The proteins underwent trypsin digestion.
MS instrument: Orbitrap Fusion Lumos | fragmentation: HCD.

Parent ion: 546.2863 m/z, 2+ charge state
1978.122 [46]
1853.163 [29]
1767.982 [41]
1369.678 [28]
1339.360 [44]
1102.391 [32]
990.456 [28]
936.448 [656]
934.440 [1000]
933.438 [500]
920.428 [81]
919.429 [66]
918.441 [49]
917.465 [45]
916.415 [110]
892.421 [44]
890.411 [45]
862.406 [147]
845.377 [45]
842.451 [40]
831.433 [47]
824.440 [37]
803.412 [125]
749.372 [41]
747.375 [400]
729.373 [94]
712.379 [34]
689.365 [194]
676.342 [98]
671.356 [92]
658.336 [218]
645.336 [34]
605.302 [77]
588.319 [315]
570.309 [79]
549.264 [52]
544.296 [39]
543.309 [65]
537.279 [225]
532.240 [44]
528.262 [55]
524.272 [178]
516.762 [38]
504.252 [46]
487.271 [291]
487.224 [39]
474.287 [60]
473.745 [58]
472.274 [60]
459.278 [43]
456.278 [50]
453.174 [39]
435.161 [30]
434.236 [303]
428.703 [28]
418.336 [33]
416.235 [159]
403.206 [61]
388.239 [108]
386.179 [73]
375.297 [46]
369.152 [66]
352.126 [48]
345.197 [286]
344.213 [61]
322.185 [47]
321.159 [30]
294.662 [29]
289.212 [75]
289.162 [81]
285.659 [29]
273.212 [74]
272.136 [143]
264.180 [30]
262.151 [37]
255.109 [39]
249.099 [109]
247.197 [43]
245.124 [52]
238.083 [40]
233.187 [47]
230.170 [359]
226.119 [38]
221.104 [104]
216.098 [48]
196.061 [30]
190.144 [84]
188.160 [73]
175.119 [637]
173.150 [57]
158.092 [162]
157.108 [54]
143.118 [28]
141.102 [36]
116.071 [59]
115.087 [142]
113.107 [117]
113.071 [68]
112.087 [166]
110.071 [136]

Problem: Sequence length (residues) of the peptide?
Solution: Peptide length = 8 residues.

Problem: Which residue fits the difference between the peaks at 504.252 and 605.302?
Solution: The gap equals 101.050 and corresponds to threonine (T), which has a residue mass of 101.048.

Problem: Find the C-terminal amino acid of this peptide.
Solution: R, arginine.

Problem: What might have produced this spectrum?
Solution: [+229.1629]-DAATTNNR (99%)

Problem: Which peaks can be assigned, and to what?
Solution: [(112.087, "imm. R-NH3"), (157.108, "y_1-H2O"), (158.092, "y_1-NH3"), (175.119, "y_1"), (230.170, "cleaved tag"), (272.136, "y_2-NH3"), (289.162, "y_2"), (345.197, "b_1"), (386.179, "y_3-NH3"), (388.239, "a_2"), (403.206, "y_3"), (416.235, "b_2"), (459.278, "a_3"), (487.224, "y_4-NH3"), (487.271, "b_3"), (504.252, "y_4"), (537.279, "precursor-H2O 2+"), (570.309, "b_4-H2O"), (588.319, "b_4"), (605.302, "y_5"), (671.356, "b_5-H2O"), (676.342, "y_6"), (689.365, "b_5"), (729.373, "y_7-H2O"), (747.375, "y_7"), (803.412, "b_6")]

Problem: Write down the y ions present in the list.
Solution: y1, y2, y3, y4, y5, y6 and y7.

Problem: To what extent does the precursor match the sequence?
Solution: Error +1.0 ppm vs. calculated m/z 546.2858.